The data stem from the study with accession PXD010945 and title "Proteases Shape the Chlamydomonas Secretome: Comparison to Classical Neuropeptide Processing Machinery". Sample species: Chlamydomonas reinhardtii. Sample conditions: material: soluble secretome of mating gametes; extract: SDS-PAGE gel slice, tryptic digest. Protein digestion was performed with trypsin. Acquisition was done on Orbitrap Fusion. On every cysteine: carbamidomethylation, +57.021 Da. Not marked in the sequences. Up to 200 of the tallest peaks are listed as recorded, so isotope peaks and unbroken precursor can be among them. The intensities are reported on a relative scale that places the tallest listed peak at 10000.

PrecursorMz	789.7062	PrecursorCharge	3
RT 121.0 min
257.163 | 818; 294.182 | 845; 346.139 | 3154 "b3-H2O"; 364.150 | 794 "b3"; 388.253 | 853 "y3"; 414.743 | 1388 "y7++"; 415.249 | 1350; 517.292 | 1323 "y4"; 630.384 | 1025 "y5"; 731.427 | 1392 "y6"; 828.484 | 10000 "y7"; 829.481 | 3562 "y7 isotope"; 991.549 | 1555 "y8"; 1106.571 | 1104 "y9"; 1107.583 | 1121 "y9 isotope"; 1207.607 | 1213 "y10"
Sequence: DTFYGGGLEGYTDYPTLEQLK
ID confidence: 0.90
Alternative assignments: none close
Calculated monoisotopic mass: 2366.0954 Da
Precursor error: +0.6 ppm
Intensity explained: 90%
Protein's organism: Chlamydomonas reinhardtii
Stretches of unproven order: D1-F3, Y4-Y11, Q19-K21